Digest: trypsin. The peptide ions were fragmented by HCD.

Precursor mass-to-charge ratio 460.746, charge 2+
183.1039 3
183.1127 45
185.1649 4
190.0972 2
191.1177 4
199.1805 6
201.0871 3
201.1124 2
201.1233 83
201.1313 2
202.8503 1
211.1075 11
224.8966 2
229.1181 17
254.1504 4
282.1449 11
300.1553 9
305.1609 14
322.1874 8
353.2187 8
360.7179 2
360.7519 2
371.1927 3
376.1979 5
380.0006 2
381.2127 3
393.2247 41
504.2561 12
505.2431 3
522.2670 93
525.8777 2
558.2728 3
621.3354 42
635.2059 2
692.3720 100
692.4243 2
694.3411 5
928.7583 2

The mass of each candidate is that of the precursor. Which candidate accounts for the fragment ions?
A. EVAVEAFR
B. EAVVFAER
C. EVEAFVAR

EVAVEAFR (A). Ion matches (b and y): 7 for A, 4 for B and 2 for C.

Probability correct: 0.99
Marked peaks: {"201.0871": "internal-EA", "201.1233": "a2", "211.1075": "b2-H2O", "229.1181": "b2", "282.1449": "b3-H2O", "300.1553": "b3", "305.1609": "y2-NH3", "322.1874": "y2", "371.1927": "internal-AVEA", "376.1979": "y3-NH3", "381.2127": "b4-H2O", "393.2247": "y3", "504.2561": "y4-H2O", "505.2431": "y4-NH3", "522.2670": "y4", "621.3354": "y5", "692.3720": "y6"}